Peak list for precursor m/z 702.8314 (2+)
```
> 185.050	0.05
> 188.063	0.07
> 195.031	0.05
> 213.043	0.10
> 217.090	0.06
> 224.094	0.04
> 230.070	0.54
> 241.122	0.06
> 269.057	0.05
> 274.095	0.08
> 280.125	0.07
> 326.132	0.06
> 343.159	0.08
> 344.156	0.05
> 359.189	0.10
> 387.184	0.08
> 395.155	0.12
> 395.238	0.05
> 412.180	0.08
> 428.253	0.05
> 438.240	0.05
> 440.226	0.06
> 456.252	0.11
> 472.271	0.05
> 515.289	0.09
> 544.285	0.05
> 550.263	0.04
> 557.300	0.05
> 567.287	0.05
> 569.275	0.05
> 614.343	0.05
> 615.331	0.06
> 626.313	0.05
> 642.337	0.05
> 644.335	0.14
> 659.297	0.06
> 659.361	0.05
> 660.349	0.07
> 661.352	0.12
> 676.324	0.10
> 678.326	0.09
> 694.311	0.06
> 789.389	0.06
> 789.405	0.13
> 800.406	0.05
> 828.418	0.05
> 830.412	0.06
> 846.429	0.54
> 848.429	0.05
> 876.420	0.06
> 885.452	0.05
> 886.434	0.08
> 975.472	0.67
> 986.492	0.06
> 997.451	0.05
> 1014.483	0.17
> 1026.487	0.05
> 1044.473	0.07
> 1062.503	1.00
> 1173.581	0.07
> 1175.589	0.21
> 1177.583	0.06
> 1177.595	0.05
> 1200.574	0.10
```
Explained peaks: 676.324 = y4; 789.405 = y5 +I; 846.429 = y6 +G; 975.472 = y7 +E; 1062.503 = y8 +S; 1175.589 = y9 +L; 343.159 = b3 +DNL; 885.452 = b8; 1014.483 = b9 +E; 1200.574 = b10 +W; 659.297 = y4-NH3; 828.418 = y6-H2O; 326.132 = b3-NH3; 412.180 = b4-H2O; 997.451 = b9-NH3; 986.492 = a9; 694.311 = prec-NH3++
Top hit: DNLSEGIREWW, 99%
PTMs: none
Molecular formula: C63H89N17O20
Mass error: +0.9 ppm
Explained intensity: 49%
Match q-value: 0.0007

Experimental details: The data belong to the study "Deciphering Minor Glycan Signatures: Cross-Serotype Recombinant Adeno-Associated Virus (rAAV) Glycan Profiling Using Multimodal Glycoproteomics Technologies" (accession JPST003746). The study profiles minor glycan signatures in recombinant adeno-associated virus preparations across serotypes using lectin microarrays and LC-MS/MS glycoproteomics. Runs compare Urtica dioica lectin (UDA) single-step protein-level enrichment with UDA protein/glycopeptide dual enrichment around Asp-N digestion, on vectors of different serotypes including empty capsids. Sample conditions: organism: adeno-associated virus (recombinant vector); material: purified recombinant AAV vector preparation. Enzyme used for proteolysis: Asp-N. Data acquired on timsTOF fleX MALDI-2.